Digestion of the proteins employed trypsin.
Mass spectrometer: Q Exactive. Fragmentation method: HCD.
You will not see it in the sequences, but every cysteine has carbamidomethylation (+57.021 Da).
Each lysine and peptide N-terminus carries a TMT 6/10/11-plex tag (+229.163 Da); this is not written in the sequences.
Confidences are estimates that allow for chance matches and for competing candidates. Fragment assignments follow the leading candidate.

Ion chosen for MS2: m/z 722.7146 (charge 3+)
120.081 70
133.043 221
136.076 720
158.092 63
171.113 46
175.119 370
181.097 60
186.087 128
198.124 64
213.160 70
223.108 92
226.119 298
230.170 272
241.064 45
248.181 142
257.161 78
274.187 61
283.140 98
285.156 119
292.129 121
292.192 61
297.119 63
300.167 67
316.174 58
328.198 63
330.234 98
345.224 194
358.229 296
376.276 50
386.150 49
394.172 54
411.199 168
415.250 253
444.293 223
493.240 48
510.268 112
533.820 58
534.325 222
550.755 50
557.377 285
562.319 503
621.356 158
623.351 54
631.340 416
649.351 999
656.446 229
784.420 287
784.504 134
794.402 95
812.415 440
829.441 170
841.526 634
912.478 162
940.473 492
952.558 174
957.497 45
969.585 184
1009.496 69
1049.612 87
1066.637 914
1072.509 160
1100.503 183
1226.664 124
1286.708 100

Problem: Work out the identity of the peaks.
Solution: 175.119: y1 +R, 274.187: y2 +V, 345.224: y3 +A, 444.293: y4 +V, 557.377: y5 +I, 656.446: y6 +V, 784.504: y7 +Q, 841.526: y8 +G, 969.585: y9 +Q, 1066.637: y10 +P, 533.820: y10 2+, 1226.664: y11 +C, 358.229: b1 +Q, 415.250: b2 +G, 562.319: b3 +F, 649.351: b4 +S, 812.415: b5 +Y, 940.473: b6 +Q, 1100.503: b7 +C, 158.092: y1-NH3, 257.161: y2-NH3, 328.198: y3-NH3, 952.558: y9-NH3, 1049.612: y10-NH3, 631.340: b4-H2O, 794.402: b5-H2O, 330.234: a1, 534.325: a3, 621.356: a4, 784.420: a5, 912.478: a6, 1072.509: a7, 171.113: internal VA, 186.087: internal QG, 198.124: internal PQ-CO, 213.160: internal VI, 226.119: internal PQ, 283.140: internal PQG, 285.156: internal GQV, 292.129: internal YQ, 386.150: internal QCP, 411.199: internal PQGQ, 510.268: internal PQGQV, 623.351: internal PQGQVI, 120.081: imm(F), 133.043: imm(C(cam)), 136.076: imm(Y), 230.170: whole tag

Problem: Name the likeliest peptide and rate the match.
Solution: QGFSYQCPQGQVIVAVR
Confidence: 0.99

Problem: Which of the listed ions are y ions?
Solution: y1, y2, y3, y4, y5, y6, y7, y8, y9, y10 and y11.

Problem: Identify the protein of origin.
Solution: Dermatopontin (DPT, Q07507), residues 44 to 60.